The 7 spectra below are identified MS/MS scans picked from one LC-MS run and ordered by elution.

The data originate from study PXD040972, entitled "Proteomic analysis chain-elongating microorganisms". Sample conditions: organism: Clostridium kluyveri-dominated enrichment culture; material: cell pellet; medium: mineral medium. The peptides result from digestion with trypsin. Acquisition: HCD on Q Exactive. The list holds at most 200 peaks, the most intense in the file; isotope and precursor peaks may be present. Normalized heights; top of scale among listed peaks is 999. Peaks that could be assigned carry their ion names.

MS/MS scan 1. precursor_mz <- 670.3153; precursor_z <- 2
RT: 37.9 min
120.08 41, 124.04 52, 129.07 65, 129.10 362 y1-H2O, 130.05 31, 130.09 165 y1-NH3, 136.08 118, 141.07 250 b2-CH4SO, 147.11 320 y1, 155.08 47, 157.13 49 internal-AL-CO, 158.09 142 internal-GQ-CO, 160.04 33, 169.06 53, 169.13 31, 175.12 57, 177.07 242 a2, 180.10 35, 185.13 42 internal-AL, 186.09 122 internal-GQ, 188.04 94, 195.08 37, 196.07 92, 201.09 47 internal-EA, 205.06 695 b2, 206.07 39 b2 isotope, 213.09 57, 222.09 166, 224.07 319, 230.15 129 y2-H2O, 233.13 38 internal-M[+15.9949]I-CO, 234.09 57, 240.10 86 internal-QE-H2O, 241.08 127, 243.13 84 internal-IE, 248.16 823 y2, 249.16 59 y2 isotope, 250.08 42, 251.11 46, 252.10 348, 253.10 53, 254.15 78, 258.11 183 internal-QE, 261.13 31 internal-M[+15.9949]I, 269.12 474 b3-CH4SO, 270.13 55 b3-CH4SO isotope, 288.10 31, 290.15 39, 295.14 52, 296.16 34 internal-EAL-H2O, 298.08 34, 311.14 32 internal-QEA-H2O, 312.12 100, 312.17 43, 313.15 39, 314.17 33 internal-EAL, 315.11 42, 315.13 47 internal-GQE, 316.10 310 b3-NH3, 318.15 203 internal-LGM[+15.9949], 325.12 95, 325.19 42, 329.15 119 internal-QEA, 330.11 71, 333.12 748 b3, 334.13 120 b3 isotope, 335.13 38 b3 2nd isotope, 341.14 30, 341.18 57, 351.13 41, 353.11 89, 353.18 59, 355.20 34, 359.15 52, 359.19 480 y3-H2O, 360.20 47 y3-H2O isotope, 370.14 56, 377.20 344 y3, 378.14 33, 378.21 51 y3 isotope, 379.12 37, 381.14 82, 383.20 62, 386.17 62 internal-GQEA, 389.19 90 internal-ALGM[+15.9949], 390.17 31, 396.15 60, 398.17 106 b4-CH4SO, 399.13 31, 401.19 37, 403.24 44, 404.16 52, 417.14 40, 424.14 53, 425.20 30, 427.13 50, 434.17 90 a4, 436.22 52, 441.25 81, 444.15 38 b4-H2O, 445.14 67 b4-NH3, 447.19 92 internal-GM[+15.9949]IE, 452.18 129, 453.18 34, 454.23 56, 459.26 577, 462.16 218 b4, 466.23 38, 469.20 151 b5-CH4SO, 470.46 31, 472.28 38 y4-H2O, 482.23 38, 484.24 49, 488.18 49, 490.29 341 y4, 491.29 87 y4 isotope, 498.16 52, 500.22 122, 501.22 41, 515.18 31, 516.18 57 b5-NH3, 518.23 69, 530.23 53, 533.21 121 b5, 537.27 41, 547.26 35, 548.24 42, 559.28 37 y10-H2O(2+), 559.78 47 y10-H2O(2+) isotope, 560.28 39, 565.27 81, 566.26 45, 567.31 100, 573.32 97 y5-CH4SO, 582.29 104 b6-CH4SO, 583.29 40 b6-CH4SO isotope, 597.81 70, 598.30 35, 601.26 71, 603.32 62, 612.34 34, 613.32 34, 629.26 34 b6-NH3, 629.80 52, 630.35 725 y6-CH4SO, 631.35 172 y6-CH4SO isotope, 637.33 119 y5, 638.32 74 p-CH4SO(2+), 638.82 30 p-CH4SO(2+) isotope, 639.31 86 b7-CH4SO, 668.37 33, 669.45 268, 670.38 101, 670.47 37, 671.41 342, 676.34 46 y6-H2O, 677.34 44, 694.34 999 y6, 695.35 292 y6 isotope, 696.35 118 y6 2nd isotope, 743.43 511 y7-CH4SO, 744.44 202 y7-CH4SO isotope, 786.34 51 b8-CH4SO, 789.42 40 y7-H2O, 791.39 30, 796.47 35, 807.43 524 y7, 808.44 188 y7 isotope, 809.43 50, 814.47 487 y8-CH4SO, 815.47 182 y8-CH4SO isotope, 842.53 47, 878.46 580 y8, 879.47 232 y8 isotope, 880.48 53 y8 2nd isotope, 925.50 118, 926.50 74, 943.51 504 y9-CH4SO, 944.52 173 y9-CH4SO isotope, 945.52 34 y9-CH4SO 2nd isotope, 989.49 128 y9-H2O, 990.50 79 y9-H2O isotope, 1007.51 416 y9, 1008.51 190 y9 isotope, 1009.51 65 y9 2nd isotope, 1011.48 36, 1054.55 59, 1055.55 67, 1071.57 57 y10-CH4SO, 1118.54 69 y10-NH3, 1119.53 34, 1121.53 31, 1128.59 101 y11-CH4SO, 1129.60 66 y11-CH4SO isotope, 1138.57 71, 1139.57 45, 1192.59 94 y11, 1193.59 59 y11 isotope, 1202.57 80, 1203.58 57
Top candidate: M[+15.9949]GQEALGM[+15.9949]IETK (0.99)
Intensity explained: 69% | Bonds covered: 11 of 11 | Neutral mass: 1338.616 Da | Order taken from the database: none

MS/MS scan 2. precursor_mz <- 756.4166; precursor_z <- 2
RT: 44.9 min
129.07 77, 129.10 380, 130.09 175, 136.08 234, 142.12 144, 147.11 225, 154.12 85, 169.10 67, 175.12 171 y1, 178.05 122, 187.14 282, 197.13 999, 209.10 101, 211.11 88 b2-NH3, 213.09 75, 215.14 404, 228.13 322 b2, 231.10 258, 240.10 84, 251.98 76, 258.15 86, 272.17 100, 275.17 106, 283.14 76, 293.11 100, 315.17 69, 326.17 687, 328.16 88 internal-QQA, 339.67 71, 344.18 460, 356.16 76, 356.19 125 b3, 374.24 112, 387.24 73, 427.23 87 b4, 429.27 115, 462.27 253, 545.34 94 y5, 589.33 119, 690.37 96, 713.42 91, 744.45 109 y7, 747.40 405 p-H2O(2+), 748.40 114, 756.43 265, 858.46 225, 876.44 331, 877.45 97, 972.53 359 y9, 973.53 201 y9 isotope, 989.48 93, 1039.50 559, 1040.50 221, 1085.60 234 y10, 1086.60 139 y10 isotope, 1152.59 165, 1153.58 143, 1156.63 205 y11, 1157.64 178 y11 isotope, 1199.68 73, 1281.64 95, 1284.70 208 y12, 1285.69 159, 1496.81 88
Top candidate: VQQAINNAQSIAVR (0.95)
Intensity explained: 25% | Bonds covered: 7 of 13 | Neutral mass: 1510.819 Da | Order taken from the database: V1-Q2, A8-Q9, S10-V13

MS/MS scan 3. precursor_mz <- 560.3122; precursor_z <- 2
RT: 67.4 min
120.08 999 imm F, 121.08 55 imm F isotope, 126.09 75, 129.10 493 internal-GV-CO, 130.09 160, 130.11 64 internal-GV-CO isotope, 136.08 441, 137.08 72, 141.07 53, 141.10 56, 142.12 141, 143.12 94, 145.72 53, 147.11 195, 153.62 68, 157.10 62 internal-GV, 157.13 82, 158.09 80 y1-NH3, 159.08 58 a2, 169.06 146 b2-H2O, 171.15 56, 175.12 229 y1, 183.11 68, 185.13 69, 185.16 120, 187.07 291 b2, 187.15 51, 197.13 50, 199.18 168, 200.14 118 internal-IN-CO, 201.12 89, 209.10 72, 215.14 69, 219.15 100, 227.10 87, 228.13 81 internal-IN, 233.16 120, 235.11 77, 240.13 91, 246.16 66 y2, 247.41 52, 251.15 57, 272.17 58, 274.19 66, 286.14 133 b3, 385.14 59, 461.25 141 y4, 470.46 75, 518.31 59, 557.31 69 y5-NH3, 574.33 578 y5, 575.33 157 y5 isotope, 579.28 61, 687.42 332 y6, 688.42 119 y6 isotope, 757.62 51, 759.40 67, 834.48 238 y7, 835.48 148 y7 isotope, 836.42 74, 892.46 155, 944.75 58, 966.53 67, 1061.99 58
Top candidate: EGVFIINTAR (0.99)
Intensity explained: 55% | Bonds covered: 7 of 9 | Neutral mass: 1118.610 Da | Order taken from the database: E1-G2, N7-T8

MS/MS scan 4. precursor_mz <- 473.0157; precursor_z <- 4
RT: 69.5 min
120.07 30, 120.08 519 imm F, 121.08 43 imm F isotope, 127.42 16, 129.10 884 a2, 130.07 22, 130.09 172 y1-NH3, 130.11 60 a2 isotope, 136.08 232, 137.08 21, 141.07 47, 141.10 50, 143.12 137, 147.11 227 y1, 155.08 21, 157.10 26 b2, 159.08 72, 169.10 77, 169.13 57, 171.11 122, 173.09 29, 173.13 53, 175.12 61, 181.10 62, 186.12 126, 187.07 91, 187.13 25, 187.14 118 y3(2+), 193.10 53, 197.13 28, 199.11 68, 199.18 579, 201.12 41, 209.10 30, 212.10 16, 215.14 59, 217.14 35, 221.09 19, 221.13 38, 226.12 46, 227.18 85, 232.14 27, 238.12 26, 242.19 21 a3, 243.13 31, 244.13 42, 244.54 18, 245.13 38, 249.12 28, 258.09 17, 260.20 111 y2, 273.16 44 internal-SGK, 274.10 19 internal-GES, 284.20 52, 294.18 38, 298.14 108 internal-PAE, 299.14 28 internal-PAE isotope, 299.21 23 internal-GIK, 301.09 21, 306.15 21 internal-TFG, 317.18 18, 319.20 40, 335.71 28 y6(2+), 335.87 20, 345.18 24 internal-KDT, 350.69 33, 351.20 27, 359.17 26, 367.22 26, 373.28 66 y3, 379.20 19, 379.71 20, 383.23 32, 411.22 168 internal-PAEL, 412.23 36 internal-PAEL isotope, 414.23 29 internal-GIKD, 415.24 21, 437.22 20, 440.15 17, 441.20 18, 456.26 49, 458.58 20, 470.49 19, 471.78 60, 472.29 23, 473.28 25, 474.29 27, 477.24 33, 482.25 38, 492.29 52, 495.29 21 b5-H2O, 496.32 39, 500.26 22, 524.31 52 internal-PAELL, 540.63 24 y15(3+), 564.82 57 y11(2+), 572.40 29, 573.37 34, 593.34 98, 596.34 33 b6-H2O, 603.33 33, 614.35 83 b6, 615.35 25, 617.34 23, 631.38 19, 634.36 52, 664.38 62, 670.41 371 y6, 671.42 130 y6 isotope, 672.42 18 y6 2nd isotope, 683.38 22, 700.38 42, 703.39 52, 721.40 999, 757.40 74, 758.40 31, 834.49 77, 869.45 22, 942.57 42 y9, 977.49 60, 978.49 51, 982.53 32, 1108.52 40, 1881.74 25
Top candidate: VGIKDTFGESGKPAELLK (0.99)
Intensity explained: 40% | Bonds covered: 9 of 17 | Neutral mass: 1888.034 Da | Order taken from the database: V1-G2, K4-T6, G8-E9, S10-K12, P13-E15

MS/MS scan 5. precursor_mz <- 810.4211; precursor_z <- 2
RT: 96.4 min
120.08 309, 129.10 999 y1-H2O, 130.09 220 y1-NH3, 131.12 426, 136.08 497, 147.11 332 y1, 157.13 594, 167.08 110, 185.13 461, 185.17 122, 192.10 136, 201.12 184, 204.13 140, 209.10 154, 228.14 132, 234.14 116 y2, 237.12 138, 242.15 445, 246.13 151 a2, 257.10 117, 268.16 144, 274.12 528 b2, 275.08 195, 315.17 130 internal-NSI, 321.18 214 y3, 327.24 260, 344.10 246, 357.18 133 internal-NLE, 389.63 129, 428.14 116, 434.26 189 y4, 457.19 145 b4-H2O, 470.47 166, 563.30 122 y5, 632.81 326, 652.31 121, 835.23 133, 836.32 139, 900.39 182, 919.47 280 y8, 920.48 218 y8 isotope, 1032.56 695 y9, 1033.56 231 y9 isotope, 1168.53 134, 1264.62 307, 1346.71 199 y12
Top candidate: IC[+57.0215]NSIINLEELSSK (0.99)
Intensity explained: 43% | Bonds covered: 8 of 13 | Neutral mass: 1618.828 Da | Order taken from the database: I1-C2, N3-I5, N7-E9

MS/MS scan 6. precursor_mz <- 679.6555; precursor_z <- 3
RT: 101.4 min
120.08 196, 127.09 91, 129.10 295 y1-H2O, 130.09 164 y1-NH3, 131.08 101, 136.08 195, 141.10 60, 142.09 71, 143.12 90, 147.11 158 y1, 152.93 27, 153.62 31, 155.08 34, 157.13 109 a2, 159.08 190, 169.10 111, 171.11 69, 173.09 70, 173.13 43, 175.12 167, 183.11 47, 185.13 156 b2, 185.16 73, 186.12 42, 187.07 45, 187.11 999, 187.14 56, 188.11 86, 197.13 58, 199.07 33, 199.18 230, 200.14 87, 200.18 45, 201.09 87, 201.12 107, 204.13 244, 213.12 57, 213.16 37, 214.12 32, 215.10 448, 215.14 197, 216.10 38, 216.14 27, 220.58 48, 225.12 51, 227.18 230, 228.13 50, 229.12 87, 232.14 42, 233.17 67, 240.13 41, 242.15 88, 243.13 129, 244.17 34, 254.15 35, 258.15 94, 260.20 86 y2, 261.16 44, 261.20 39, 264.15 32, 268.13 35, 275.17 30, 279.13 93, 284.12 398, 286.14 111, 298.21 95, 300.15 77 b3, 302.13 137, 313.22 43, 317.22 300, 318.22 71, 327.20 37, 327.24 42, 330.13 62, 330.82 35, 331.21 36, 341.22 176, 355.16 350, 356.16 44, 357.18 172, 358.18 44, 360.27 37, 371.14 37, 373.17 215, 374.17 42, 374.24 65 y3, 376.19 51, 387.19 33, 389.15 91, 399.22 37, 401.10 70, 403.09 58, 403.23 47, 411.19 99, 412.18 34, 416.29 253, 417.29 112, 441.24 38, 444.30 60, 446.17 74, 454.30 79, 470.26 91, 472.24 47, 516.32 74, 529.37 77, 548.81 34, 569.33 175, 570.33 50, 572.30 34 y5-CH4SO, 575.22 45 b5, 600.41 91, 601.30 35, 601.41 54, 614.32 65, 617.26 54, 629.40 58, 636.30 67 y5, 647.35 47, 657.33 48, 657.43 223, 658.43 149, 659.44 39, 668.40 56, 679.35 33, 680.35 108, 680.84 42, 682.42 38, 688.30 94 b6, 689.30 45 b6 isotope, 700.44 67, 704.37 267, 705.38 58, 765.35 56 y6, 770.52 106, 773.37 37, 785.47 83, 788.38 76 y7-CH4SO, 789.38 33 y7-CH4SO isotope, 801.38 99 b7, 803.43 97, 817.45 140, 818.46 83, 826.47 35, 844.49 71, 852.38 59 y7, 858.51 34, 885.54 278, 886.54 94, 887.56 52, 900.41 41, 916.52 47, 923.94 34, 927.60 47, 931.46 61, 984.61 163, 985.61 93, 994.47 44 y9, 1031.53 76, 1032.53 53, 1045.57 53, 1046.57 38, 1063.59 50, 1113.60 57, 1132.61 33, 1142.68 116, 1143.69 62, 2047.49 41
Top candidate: LADC[+57.0215]DLIIEAASEDM[+15.9949]NIK (0.90)
Intensity explained: 11% | Bonds covered: 12 of 17 | Neutral mass: 2035.945 Da | Order taken from the database: L1-A2, C4-D5, I8-E9, D14-M15

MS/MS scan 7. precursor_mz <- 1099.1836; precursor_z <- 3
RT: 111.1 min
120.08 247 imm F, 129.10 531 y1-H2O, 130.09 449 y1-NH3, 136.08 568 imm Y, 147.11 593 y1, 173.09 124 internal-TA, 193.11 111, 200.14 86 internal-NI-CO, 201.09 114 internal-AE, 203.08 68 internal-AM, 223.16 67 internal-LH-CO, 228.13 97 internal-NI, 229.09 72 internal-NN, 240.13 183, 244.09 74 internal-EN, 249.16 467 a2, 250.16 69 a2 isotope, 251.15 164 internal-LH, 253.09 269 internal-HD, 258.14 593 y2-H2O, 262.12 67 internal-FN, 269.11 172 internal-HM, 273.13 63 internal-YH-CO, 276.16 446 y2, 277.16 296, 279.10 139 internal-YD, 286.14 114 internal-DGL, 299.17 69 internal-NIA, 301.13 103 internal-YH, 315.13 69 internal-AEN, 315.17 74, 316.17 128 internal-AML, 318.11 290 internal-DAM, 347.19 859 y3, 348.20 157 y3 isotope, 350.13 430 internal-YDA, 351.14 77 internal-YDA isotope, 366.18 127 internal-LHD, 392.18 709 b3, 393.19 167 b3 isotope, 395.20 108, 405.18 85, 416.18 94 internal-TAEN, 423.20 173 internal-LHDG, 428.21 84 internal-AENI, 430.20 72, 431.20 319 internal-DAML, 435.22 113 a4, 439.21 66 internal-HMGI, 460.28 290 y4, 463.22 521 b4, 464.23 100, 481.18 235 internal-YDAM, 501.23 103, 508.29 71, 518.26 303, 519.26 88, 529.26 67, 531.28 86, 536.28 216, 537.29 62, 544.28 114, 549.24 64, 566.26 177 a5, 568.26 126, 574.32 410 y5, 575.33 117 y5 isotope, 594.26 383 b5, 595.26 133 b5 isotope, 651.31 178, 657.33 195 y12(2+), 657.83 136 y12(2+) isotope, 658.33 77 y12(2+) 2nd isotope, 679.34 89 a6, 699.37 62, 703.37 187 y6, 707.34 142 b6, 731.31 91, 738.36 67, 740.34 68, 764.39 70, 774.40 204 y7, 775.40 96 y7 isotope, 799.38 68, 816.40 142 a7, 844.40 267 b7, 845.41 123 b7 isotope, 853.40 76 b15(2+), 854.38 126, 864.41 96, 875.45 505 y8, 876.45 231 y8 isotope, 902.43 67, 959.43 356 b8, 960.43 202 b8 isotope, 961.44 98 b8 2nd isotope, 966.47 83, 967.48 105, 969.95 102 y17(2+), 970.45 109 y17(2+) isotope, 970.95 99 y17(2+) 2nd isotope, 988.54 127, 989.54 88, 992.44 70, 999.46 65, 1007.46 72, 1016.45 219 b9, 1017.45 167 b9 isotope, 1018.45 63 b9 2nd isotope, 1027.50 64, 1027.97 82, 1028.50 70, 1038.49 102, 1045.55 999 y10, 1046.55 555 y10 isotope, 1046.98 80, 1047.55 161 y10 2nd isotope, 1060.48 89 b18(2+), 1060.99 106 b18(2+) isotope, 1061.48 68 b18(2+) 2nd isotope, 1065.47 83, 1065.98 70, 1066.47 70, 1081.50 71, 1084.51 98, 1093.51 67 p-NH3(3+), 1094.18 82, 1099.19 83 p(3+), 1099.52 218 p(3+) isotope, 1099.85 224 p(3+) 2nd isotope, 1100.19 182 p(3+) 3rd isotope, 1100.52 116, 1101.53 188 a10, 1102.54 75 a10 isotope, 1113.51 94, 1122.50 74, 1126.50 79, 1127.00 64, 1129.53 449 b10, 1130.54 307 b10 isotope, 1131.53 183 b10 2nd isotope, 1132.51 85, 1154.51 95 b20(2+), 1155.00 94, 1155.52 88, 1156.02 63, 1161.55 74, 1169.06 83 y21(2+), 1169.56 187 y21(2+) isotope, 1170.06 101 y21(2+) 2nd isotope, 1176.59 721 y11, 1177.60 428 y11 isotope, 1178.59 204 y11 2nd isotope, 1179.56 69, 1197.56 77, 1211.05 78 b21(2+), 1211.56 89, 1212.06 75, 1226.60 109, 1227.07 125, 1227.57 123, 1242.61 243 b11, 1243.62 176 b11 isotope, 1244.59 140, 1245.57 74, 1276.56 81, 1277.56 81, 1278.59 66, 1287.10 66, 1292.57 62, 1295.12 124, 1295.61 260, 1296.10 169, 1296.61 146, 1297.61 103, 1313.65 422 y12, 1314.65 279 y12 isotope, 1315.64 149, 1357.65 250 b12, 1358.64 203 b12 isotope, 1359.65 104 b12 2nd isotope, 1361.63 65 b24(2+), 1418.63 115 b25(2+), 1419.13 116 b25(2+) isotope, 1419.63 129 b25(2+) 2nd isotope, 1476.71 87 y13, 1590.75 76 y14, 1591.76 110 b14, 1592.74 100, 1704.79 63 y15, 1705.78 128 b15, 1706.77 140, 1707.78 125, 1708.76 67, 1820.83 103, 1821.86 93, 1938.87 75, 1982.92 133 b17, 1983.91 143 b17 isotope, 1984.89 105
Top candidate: IYDAMLHDGLIDSFNNYHMGITAENIAEK (0.99)
Intensity explained: 74% | Bonds covered: 25 of 28 | Neutral mass: 3294.529 Da | Order taken from the database: I1-D3, S13-F14